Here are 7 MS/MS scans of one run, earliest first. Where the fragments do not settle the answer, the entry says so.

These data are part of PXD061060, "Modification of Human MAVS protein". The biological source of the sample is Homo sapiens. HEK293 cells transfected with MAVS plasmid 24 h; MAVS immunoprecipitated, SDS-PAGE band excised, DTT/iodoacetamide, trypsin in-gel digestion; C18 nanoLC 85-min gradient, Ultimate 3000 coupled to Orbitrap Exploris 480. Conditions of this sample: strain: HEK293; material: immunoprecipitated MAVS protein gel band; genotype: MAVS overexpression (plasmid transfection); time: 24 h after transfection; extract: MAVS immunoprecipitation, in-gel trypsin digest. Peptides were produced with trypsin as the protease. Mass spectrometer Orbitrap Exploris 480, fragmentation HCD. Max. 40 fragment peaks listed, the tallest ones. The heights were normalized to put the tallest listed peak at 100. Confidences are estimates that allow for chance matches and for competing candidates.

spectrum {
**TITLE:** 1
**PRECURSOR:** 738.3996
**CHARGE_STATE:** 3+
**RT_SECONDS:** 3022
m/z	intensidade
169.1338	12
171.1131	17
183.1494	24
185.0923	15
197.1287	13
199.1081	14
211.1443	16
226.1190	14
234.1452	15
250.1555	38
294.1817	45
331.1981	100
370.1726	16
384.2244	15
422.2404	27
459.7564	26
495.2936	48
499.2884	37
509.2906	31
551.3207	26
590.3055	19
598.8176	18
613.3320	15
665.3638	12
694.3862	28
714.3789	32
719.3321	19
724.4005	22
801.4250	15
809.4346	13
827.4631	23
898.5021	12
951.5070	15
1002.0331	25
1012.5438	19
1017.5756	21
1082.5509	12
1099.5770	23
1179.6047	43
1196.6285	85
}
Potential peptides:
1) LPTS(-18.01)SKPPGAVPSNALTNPAPSK [tentative, 45%]
2) LPTSS(-18.01)KPPGAVPSNALTNPAPSK [tentative, 45%]
Protein match: Mitochondrial antiviral-signaling protein (MAVS, Q7Z434)
Fragment ions (first sequence): {"169.1338": "int VP-CO", "171.1131": "int AV", "183.1494": "a2", "185.0923": "int PS", "197.1287": "int VP", "199.1081": "int PT", "211.1443": "b2", "226.1190": "int PGA", "234.1452": "y2", "294.1817": "b3-H2O", "331.1981": "y3", "370.1726": "int PSNA", "384.2244": "y4-H2O", "422.2404": "int PPGAV", "459.7564": "b10++", "499.2884": "y5", "509.2906": "b11++", "590.3055": "y12-NH3++", "598.8176": "y12++", "613.3320": "y6", "714.3789": "y7", "809.4346": "y17++", "827.4631": "y8", "898.5021": "y9", "951.5070": "y20++", "1002.0331": "y21++", "1012.5438": "y10", "1017.5756": "b11", "1082.5509": "y11-NH3", "1099.5770": "y11", "1179.6047": "y12-NH3", "1196.6285": "y12"}

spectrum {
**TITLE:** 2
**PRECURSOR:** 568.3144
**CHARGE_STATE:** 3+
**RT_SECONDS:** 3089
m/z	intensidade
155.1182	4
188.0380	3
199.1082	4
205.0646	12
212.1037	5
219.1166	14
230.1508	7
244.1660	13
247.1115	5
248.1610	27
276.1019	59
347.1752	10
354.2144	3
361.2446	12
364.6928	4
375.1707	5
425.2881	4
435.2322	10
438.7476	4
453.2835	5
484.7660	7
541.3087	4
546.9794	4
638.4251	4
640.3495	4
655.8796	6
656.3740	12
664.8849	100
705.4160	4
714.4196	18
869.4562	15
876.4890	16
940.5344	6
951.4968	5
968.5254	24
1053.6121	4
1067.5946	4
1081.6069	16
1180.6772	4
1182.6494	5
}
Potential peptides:
1) AGMVPSK(+57.02)VPTSMVLTK [speculative, 25%]
2) AGM(+57.02)VPSKVPTSMVLTK [speculative, 15%]
Fragment ions (first sequence): {"230.1508": "y2-H2O", "248.1610": "y2", "361.2446": "y3", "364.6928": "b7++", "438.7476": "y8++", "876.4890": "y8"}

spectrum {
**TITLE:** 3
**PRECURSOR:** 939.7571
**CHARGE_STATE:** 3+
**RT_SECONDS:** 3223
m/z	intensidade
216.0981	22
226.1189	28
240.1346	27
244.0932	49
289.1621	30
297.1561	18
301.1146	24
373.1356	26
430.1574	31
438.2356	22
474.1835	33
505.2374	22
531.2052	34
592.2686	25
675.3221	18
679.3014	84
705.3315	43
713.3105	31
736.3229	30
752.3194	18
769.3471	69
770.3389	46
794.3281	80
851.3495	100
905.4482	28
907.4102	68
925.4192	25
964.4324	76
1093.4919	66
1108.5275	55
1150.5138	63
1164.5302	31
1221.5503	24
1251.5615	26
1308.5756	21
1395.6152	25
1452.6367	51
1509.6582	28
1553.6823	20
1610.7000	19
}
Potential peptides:
1) NEE(+57.02)TPAAPTPAGATGGSSAWLDSSSENR [tentative, 40%]
2) NE(+57.02)ETPAAPTPAGATGGSSAWLDSSSENR [speculative, 30%]
Fragment ions (first sequence): {"216.0981": "a2", "226.1189": "int PAG", "240.1346": "int PAA", "244.0932": "b2", "289.1621": "y2", "297.1561": "int PAGA", "430.1574": "b3", "438.2356": "int PAAPT", "505.2374": "y4", "531.2052": "b4", "592.2686": "y5", "679.3014": "y6", "752.3194": "b7-H2O", "770.3389": "b7", "794.3281": "y7", "907.4102": "y8", "925.4192": "y19++", "1093.4919": "y9", "1164.5302": "y10", "1251.5615": "y11", "1395.6152": "y13", "1452.6367": "y14", "1553.6823": "y15"}

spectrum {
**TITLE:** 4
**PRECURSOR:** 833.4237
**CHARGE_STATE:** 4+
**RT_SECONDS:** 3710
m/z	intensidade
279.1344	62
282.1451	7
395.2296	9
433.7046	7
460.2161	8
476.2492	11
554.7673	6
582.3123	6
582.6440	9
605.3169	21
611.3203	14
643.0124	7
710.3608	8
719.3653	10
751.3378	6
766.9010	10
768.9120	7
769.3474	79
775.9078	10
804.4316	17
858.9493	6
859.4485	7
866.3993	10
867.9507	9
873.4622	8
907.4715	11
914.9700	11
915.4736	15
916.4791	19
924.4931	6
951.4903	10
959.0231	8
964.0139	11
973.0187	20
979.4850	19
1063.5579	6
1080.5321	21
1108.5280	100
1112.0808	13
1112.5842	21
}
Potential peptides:
1) TSDRPPDPLEPPSLPAERPGPPTPAAAHSIPY [good, 90%]
Protein match: Mitochondrial antiviral-signaling protein (MAVS, Q7Z434)
Fragment ions: {"279.1344": "y2", "282.1451": "int PPS", "395.2296": "int PPSL", "433.7046": "b8++", "460.2161": "b4", "554.7673": "b10++", "611.3203": "y12++", "751.3378": "b7-H2O", "769.3474": "b7", "866.3993": "b8", "914.9700": "y18++", "915.4736": "y18++ 13C", "951.4903": "b28+++", "979.4850": "b9", "1063.5579": "y21++", "1080.5321": "a10", "1108.5280": "b10", "1112.0808": "y22++", "1112.5842": "y22++ 13C"}

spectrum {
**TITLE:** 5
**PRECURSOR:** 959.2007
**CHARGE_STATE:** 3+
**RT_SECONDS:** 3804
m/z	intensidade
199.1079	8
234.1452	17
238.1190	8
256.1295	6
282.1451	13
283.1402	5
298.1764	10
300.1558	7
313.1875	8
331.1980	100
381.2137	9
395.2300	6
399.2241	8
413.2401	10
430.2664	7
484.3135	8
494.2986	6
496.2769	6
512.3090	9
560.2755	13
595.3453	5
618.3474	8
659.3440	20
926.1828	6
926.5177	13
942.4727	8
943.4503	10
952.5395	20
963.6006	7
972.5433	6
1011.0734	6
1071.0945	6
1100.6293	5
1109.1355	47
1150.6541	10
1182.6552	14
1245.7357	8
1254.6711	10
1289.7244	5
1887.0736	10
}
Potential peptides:
1) VPTTLMPVNTVALK(+57.02)VPANPASVSTVPSK [speculative, 25%]
2) VPTTLM(+57.02)PVNTVALKVPANPASVSTVPSK [speculative, 15%]
Fragment ions (first sequence): {"199.1079": "int PT", "234.1452": "y2", "238.1190": "int PAS-H2O", "256.1295": "int PAS", "282.1451": "int PTT-H2O", "283.1402": "int PAN", "298.1764": "b3", "300.1558": "int PTT", "313.1875": "y3-H2O", "331.1980": "y3", "381.2137": "b4-H2O", "399.2241": "b4", "413.2401": "y4-NH3", "430.2664": "y4", "484.3135": "a5", "494.2986": "b5-H2O", "512.3090": "b5", "618.3474": "y6", "926.1828": "y27+++", "926.5177": "y27+++ 13C", "952.5395": "b18++", "972.5433": "y10", "1071.0945": "b21-H2O++", "1182.6552": "y23++", "1254.6711": "y13", "1289.7244": "y25++"}

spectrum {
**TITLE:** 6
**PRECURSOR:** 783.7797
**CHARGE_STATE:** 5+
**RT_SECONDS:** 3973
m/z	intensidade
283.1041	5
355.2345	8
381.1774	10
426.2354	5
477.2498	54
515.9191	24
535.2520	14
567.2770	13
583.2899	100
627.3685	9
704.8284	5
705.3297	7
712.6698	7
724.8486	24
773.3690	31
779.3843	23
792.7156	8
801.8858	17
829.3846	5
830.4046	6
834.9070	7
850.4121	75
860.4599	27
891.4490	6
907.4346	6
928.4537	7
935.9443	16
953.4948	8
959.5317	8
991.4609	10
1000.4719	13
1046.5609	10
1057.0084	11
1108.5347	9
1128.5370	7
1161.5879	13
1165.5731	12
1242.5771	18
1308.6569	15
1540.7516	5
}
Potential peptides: no peptide assigned

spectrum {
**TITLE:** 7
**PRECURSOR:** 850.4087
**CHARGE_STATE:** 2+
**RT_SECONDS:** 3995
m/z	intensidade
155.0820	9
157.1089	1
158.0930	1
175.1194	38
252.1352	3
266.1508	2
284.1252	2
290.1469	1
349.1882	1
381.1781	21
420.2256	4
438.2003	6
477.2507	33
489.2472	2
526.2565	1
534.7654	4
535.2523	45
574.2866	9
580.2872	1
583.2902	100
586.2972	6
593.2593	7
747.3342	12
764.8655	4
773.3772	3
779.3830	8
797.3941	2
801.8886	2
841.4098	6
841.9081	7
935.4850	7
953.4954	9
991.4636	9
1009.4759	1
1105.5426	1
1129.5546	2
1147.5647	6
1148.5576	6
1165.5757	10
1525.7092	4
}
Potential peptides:
1) PGPPADPDGGPRPQADR [firm, 99%]
Protein match: Mitochondrial antiviral-signaling protein (MAVS, Q7Z434)
Fragment ions: {"155.0820": "b2", "157.1089": "y1-H2O", "158.0930": "y1-NH3", "175.1194": "y1", "252.1352": "b3", "266.1508": "int PPA", "284.1252": "int PAD", "290.1469": "y2", "349.1882": "b4", "381.1781": "int PPAD", "420.2256": "b5", "477.2507": "y9++", "489.2472": "y4", "526.2565": "y10-NH3++", "534.7654": "y10++", "535.2523": "b6", "574.2866": "y11-H2O++", "580.2872": "int PDGGPR", "583.2902": "y11++", "586.2972": "y5", "593.2593": "int PPADPD", "747.3342": "b8", "764.8655": "y15-NH3++", "773.3772": "y15++", "801.8886": "y16++", "841.4098": "parent-H2O++", "841.9081": "parent-NH3++", "935.4850": "y9-H2O", "953.4954": "y9", "1147.5647": "y11-H2O", "1148.5576": "y11-NH3", "1165.5757": "y11", "1525.7092": "b16"}